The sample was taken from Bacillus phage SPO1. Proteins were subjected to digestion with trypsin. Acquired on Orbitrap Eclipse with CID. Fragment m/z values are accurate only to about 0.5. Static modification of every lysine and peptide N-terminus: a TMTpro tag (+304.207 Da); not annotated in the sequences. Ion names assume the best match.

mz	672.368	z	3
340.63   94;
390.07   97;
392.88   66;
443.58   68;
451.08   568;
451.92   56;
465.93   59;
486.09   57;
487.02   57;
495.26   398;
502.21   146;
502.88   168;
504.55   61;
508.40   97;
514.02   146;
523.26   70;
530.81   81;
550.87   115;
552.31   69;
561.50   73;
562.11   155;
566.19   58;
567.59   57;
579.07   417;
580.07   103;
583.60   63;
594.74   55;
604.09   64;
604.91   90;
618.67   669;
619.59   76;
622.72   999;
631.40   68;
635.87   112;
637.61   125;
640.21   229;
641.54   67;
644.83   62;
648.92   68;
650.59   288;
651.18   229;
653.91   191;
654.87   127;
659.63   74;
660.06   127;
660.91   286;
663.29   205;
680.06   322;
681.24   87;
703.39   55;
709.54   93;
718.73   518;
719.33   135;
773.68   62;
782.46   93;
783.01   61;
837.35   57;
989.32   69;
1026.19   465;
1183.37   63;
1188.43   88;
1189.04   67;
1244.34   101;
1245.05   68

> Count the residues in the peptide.
12 residues in total.

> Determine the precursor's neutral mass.
2014.082 Da, the result of (m/z minus 1.00728) times 3.

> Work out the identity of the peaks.
y1 +K at 451.08, y2 +Q at 579.07, y3 +T at 680.06, y3(2+) at 340.63, y4(2+) +V at 390.07, y6 +PL at 989.32, y6(2+) at 495.26, b6 at 1026.19, b6(2+) at 514.02, b8(2+) +PL at 618.67, b10(2+) +VT at 718.73, y6-18(2+) at 486.09, b6-18(2+) at 504.55, b7(2+) or y2-17 at 562.11, y11(2+) or b11(2+) at 782.46, y2 M+1 at 580.07, y3 M+1 at 681.24

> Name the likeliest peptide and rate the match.
M[+15.9949]ETSQEPLVTQK
Estimated probability: 0.99

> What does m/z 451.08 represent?
m/z 451.08, ion y1, the last residue (K), charge 1+.

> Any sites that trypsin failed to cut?
The peptide contains none.

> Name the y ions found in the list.
y1, y2, y3, y4 and y6.